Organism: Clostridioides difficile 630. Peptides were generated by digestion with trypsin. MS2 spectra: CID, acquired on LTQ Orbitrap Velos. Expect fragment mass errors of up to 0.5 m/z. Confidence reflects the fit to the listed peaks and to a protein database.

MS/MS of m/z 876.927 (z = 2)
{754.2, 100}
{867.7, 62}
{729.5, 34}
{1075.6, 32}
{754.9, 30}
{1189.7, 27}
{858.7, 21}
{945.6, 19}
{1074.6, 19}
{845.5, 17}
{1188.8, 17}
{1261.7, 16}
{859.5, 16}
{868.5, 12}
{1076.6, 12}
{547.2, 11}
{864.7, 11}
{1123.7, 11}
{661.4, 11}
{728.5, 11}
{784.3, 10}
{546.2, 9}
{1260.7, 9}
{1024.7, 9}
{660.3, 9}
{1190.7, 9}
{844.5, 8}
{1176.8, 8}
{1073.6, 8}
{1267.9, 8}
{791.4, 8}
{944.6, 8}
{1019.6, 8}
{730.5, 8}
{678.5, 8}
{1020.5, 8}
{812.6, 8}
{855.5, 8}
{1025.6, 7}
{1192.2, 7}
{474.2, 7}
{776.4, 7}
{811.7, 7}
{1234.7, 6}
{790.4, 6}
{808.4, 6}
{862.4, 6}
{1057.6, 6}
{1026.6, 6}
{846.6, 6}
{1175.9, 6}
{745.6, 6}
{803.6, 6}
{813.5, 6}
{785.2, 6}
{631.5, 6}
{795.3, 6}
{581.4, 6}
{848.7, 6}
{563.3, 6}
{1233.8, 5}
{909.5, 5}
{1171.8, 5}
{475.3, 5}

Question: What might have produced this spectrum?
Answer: FVSLMGVDLGGNATDEK (confidence 0.99)

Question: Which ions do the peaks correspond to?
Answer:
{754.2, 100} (y15(2+))
{867.7, 62} (precursor-H2O(2+))
{729.5, 34} (?)
{1075.6, 32} (?)
{754.9, 30} (?)
{1189.7, 27} (?)
{858.7, 21} (?)
{945.6, 19} (?)
{1074.6, 19} (?)
{845.5, 17} (?)
{1188.8, 17} (?)
{1261.7, 16} (b13)
{859.5, 16} (?)
{868.5, 12} (?)
{1076.6, 12} (?)
{547.2, 11} (?)
{864.7, 11} (?)
{1123.7, 11} (?)
{661.4, 11} (?)
{728.5, 11} (?)
{784.3, 10} (?)
{546.2, 9} (y5-NH3)
{1260.7, 9} (?)
{1024.7, 9} (?)
{660.3, 9} (y6-NH3)
{1190.7, 9} (?)
{844.5, 8} (?)
{1176.8, 8} (?)
{1073.6, 8} (?)
{1267.9, 8} (?)
{791.4, 8} (y8)
{944.6, 8} (b9-H2O)
{1019.6, 8} (?)
{730.5, 8} (?)
{678.5, 8} (?)
{1020.5, 8} (?)
{812.6, 8} (?)
{855.5, 8} (?)
{1025.6, 7} (?)
{1192.2, 7} (?)
{474.2, 7} (y4-H2O)
{776.4, 7} (?)
{811.7, 7} (?)
{1234.7, 6} (?)
{790.4, 6} (?)
{808.4, 6} (?)
{862.4, 6} (?)
{1057.6, 6} (?)
{1026.6, 6} (?)
{846.6, 6} (?)
{1175.9, 6} (?)
{745.6, 6} (?)
{803.6, 6} (y16(2+))
{813.5, 6} (?)
{785.2, 6} (?)
{631.5, 6} (?)
{795.3, 6} (?)
{581.4, 6} (?)
{848.7, 6} (?)
{563.3, 6} (y5)
{1233.8, 5} (?)
{909.5, 5} (?)
{1171.8, 5} (?)
{475.3, 5} (?)

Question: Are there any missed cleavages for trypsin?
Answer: No, none.

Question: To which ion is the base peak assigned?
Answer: m/z 754.2 = y15(2+); the last 15 residues (SLMGVDLGGNATDEK), charge 2+.